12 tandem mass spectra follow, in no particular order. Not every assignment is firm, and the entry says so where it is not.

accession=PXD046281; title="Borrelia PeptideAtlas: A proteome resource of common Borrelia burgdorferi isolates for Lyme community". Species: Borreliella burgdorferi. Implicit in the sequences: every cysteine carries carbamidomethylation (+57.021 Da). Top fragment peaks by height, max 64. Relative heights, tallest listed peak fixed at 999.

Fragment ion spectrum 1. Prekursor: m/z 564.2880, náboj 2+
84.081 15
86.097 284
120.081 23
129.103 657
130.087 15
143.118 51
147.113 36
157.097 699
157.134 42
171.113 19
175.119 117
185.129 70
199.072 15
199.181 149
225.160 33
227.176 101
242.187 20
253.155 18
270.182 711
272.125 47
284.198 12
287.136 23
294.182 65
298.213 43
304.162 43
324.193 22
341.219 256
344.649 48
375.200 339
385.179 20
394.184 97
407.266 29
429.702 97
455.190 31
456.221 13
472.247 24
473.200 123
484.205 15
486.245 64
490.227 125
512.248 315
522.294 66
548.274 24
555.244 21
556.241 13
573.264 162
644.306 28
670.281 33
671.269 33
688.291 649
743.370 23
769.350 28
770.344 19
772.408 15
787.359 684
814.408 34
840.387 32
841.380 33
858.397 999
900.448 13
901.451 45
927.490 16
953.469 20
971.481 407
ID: unidentified

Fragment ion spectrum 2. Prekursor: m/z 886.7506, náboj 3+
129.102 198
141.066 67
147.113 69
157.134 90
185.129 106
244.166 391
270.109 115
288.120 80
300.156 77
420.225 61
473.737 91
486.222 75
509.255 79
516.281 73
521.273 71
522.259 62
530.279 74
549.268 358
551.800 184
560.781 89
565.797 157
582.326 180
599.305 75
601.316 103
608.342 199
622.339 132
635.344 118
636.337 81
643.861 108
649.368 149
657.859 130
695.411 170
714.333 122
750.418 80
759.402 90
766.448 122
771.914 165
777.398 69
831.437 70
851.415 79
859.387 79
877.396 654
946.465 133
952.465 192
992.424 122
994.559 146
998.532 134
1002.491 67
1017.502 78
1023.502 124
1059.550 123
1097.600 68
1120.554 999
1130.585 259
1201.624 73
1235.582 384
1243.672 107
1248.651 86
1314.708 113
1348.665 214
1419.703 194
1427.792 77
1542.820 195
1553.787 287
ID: none found

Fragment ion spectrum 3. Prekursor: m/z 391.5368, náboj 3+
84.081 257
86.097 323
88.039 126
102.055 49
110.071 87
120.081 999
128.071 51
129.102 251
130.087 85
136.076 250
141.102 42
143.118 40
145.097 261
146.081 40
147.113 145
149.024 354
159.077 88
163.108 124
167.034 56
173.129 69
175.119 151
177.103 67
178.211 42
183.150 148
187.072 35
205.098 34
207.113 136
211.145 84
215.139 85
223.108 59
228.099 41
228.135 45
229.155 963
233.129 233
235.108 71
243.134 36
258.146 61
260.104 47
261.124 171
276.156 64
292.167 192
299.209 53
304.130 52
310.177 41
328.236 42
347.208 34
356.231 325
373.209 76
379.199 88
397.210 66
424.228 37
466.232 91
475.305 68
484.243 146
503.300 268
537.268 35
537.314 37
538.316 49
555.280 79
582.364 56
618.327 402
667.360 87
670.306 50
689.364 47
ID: not identified

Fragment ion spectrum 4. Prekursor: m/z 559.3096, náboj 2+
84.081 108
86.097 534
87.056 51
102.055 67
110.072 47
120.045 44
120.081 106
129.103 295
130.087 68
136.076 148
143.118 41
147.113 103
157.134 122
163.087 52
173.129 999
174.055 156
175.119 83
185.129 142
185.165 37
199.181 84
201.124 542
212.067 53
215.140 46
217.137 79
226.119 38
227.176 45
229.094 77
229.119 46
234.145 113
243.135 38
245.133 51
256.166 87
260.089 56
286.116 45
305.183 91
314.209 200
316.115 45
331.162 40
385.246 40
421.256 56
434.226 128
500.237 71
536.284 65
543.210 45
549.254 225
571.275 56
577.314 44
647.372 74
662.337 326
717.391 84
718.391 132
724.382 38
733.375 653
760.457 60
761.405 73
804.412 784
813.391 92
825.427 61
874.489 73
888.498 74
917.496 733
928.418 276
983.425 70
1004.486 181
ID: SIAIKY(ph)KSK, 80%; else SIIAKY(ph)KSK, 20%
The order of two neighbouring residues is in doubt.
Peak labels, assuming the first:
y1: 147.113
y2: 234.145
y7: 917.496
b2: 201.124
b4: 385.246
y1-H2O: 129.103
y1-NH3: 130.087
b7-NH3++: 434.226
a2: 173.129
int. IA-CO: 157.134
int. IA: 185.129
immonium K-NH3: 84.081
immonium L/I: 86.097
immonium Y: 136.076

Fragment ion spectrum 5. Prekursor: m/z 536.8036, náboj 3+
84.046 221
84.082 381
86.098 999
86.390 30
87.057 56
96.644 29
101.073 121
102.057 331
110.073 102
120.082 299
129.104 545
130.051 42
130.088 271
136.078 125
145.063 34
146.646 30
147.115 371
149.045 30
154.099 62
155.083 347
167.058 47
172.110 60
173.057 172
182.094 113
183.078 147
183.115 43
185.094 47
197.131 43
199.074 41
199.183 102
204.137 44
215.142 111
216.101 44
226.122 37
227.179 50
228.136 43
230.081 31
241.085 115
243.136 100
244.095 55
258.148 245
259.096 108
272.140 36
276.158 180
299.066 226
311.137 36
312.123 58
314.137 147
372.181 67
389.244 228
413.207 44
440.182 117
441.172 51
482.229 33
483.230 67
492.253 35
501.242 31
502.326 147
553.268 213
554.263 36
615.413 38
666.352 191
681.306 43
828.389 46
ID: unassigned

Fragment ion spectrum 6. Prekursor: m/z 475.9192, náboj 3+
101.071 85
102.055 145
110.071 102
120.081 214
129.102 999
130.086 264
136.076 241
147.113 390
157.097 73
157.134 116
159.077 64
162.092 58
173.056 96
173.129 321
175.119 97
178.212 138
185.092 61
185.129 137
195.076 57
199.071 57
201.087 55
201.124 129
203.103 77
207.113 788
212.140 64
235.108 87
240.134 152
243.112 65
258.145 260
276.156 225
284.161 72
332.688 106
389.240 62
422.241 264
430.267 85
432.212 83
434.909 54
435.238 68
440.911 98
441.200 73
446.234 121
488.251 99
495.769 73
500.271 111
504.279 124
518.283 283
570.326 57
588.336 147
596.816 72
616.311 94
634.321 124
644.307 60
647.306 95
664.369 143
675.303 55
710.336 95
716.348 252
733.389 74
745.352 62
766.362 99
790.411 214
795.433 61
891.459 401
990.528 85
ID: KIKT(ph)LNIEEEK selected as M+1, 90%; else KIKT(ph)LN(deam)IEEEK, 10%
Deamidation and a 13C precursor both add about 1 Da.
Peak labels, assuming the first:
y1: 147.113
y2: 276.156
y3++: 203.103
y5: 647.306
b5: 664.369
b5++: 332.688
y1-H2O: 129.102
y1-NH3: 130.086
y2-H2O: 258.145
immonium E: 102.055

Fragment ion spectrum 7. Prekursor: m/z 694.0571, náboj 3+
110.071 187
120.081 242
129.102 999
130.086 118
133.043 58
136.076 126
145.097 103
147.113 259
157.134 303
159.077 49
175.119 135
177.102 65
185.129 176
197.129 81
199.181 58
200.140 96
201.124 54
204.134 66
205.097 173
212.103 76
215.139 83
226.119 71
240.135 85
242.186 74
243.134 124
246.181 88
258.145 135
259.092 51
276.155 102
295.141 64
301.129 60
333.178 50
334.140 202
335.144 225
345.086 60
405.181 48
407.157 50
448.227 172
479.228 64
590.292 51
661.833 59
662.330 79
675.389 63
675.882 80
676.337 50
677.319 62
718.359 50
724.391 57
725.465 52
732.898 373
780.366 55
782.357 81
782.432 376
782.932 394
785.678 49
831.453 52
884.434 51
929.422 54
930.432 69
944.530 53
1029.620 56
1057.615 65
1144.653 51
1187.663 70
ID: unassigned

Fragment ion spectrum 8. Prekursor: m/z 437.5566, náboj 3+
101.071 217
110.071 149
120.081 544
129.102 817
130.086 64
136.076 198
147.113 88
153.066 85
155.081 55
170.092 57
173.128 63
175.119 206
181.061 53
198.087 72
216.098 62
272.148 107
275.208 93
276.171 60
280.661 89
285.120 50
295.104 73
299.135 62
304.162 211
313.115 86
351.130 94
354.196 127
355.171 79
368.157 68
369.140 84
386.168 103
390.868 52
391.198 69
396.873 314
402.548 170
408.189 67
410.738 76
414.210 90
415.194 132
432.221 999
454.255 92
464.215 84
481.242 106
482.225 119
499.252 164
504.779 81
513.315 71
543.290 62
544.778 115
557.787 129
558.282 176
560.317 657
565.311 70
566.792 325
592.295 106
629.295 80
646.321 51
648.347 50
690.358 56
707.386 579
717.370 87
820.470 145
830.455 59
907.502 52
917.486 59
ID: no peptide assigned

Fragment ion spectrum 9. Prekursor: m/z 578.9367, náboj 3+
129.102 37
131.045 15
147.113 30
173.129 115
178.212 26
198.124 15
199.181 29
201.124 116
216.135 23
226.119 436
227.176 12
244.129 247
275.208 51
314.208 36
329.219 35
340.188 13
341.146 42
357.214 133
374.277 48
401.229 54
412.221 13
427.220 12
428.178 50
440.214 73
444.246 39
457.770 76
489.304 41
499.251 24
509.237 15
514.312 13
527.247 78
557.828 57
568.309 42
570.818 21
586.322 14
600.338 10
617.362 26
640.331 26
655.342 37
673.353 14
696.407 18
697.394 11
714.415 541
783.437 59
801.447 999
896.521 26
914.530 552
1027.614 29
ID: unknown

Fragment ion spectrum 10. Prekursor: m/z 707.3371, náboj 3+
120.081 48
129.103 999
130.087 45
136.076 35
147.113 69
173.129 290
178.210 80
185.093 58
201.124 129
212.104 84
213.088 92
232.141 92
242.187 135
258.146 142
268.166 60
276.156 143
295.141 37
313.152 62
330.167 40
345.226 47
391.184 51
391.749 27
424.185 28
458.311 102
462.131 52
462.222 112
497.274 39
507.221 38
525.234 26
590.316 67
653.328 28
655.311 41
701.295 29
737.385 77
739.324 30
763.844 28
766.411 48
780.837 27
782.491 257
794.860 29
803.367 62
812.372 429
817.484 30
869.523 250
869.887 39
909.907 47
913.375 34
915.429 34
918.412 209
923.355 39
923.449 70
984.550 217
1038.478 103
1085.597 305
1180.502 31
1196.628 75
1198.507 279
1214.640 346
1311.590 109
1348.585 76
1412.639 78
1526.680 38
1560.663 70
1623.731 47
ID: (ac)-Y(ph)VKIS(ph)IETDSPNILIGR, 80%; else (ac)-YVKIS(ph)IET(ph)DSPNILIGR, 15%
Localization is not certain.
Peak labels, assuming the first:
y2: 232.141
y3: 345.226
y4: 458.311
y7: 782.491
y7++: 391.749
y8: 869.523
y9: 984.550
y10: 1085.597
y11: 1214.640
y11-H2O: 1196.628
immonium Y: 136.076

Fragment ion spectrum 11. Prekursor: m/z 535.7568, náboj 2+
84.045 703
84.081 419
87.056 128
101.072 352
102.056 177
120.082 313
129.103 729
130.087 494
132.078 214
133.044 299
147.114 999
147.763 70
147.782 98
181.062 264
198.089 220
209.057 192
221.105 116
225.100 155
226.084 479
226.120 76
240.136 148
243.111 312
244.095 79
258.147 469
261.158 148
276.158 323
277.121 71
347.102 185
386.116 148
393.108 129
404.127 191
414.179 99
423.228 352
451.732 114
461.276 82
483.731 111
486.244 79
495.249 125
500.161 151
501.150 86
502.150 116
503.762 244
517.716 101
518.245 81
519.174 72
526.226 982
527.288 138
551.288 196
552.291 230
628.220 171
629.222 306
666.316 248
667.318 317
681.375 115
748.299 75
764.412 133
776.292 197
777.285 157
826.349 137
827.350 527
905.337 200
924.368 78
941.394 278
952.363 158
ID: no peptide assigned

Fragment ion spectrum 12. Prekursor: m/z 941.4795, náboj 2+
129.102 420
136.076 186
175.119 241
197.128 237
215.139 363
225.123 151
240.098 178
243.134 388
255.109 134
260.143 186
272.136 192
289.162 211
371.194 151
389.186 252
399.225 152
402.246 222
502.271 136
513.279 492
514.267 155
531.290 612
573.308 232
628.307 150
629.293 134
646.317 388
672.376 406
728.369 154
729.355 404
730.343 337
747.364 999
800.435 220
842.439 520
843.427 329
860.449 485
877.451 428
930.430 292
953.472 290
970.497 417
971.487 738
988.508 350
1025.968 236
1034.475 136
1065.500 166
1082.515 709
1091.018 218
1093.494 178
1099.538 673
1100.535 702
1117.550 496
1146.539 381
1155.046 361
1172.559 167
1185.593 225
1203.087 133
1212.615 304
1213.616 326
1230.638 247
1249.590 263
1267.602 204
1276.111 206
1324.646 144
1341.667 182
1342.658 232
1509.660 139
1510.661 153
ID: not identified